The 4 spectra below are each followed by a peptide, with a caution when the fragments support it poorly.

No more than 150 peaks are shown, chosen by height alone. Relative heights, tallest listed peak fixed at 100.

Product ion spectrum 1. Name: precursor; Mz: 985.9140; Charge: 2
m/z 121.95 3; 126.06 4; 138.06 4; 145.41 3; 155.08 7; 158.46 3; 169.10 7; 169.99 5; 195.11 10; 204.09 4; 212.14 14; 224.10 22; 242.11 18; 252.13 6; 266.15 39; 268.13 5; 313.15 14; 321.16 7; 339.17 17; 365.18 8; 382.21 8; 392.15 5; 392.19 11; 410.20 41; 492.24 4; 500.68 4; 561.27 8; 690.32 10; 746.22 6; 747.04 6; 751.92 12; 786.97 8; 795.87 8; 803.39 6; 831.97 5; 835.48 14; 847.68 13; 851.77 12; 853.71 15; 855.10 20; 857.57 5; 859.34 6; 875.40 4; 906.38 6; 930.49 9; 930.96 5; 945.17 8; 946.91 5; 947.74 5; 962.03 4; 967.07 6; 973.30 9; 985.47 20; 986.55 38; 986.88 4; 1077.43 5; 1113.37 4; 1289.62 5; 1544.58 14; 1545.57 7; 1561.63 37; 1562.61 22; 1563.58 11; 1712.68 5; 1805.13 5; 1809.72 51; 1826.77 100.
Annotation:
internal-GP	155.08
internal-PA	169.10
internal-PP	195.11
b(3)-18	224.10
b(3)	242.11
internal-GPP	252.13
internal-PPA	266.15
b(4)-18	321.16
b(4)	339.17
a(5)	382.21
b(5)-18	392.19
b(5)	410.20
internal-PPAPE	492.24
y(5)	561.27
y(6)	690.32
y(9)	1077.43
y(13)-17	1544.58
y(13)-17+i	1545.57
y(13)	1561.63
y(15)-17	1712.68
y(16)-17	1809.72
y(16)	1826.77
Leading candidate: SGPPAPEEEEEEERQSGN - strong
Calculated monoisotopic mass: 1969.8137 Da; Error: -0.1 ppm; Bonds covered: 7 of 17; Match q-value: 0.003; Source protein: Sister chromatid cohesion protein PDS5 homolog B (PDS5B, Q9NTI5); Specificity: one end was not made by the enzyme

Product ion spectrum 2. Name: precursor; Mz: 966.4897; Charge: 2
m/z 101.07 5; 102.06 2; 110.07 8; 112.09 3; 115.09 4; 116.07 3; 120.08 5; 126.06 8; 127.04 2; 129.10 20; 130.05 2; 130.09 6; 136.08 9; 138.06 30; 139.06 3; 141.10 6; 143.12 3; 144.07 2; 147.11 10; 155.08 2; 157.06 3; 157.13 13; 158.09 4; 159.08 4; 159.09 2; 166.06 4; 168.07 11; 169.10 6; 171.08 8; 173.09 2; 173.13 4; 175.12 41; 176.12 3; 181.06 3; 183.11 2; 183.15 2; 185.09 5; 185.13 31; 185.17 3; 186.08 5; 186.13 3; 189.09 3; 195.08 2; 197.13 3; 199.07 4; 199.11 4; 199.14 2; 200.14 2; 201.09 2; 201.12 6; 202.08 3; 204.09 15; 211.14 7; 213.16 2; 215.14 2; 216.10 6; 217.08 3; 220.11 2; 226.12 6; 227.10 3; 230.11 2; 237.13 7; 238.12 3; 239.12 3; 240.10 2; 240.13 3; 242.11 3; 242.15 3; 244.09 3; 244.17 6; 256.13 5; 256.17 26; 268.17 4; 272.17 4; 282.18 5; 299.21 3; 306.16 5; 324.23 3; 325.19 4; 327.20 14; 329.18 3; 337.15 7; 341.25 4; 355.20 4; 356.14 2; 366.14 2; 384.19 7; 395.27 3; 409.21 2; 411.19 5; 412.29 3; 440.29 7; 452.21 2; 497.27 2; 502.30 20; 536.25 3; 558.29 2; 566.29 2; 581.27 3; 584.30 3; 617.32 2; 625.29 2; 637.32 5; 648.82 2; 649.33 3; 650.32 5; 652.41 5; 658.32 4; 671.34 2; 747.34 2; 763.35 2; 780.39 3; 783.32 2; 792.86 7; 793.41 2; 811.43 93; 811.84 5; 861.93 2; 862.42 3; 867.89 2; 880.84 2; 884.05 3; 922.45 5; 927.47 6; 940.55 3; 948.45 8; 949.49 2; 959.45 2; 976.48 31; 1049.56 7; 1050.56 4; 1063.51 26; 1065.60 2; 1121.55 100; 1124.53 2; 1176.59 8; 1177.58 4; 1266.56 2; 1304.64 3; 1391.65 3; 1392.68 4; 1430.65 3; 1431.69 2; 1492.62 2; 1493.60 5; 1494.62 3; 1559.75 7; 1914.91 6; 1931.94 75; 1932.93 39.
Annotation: nothing assigned
Leading candidate: no reliable match

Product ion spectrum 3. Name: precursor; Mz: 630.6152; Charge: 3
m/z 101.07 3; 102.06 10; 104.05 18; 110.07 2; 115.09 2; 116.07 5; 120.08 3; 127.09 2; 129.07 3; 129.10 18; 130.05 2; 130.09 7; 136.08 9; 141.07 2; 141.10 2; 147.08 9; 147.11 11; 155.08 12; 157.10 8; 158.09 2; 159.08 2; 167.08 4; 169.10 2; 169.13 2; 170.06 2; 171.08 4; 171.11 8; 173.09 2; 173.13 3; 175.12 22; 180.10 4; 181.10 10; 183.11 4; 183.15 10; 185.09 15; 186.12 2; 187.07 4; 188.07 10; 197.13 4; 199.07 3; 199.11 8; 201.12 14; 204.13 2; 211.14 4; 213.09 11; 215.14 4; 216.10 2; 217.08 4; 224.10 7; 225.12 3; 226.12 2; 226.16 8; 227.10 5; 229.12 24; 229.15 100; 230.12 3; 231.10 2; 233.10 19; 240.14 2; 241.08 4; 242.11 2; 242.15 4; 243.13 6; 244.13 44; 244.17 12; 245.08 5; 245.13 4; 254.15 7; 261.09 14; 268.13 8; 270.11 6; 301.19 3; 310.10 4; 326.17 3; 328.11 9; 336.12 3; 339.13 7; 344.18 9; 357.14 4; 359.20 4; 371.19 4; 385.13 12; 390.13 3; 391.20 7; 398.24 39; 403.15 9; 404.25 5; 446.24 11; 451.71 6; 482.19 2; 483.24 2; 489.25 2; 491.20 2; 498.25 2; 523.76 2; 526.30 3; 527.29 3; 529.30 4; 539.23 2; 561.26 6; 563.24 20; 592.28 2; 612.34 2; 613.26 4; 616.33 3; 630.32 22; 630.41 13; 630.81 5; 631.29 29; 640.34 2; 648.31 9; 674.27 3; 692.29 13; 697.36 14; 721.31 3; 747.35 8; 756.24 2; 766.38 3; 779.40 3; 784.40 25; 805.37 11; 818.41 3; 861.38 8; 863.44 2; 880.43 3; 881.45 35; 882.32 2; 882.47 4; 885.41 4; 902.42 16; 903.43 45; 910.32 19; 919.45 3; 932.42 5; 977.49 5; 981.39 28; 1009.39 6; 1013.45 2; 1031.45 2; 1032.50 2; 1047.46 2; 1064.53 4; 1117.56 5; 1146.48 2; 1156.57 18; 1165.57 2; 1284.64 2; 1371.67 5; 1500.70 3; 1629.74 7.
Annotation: nothing assigned
Leading candidate: not identified

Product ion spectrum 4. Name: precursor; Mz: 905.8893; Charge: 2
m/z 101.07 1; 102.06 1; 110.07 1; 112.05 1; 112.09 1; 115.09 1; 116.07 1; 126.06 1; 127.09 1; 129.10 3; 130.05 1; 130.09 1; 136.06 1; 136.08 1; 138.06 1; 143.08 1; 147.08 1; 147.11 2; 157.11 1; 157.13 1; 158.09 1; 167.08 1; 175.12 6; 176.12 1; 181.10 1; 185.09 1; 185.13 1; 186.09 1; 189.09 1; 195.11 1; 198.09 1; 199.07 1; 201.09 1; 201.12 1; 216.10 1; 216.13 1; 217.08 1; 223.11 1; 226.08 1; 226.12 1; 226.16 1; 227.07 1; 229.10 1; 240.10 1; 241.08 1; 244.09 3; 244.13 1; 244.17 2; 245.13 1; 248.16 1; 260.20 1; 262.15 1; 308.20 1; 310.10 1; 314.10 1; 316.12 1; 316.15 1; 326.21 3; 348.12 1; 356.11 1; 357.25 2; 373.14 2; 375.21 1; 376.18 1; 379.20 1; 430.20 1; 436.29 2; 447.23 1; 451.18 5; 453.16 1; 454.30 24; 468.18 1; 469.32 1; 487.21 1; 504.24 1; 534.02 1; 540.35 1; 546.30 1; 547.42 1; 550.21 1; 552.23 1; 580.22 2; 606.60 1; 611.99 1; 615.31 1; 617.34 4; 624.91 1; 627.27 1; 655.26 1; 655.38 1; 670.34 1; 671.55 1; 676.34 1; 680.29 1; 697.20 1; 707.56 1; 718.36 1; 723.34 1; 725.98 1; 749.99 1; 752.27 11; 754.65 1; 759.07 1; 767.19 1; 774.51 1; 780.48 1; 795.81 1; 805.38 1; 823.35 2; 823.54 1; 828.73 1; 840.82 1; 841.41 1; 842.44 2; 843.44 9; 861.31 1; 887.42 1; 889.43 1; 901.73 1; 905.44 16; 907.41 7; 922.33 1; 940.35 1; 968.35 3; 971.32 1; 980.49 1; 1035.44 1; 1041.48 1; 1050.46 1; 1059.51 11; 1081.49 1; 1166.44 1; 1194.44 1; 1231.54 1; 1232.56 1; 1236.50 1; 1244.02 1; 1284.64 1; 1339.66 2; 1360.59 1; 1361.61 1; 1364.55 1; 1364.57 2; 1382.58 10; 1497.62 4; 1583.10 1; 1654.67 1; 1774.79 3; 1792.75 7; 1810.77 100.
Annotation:
imm Q	101.07
imm E	102.06
imm R-17	112.09
y(1)-18	157.11
a(2)	157.13
y(1)-17	158.09
y(1)	175.12
y(1)+i	176.12
b(2)	185.13
y(2)-17	245.13
y(2)	262.15
y(4)-17	430.20
y(4)	447.23
b(4)	451.18
y(5)	546.30
a(5)	552.23
b(5)	580.22
y(6)	617.34
b(7)	752.27
y(16)-17^2	840.82
y(8)	843.44
b(9)	968.35
y(10)-18	1041.48
y(10)	1059.51
a(11)	1166.44
b(11)	1194.44
y(12)	1231.54
y(13)	1360.59
y(13)+i	1361.61
b(13)	1364.57
y(14)	1497.62
precursor	1810.77
Leading candidate: LAEDEGDSEPEAVGQSR + a sodium ion in place of a proton (+21.982 Da) (site open) - strong
Source protein: Tyrosine-protein kinase BAZ1B (BAZ1B, Q9UIG0)

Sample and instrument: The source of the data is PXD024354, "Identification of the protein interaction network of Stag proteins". Source organism: Homo sapiens. The protease here was trypsin. Measured on Q Exactive. The software merged each recognised isotope cluster into one peak at charge 1.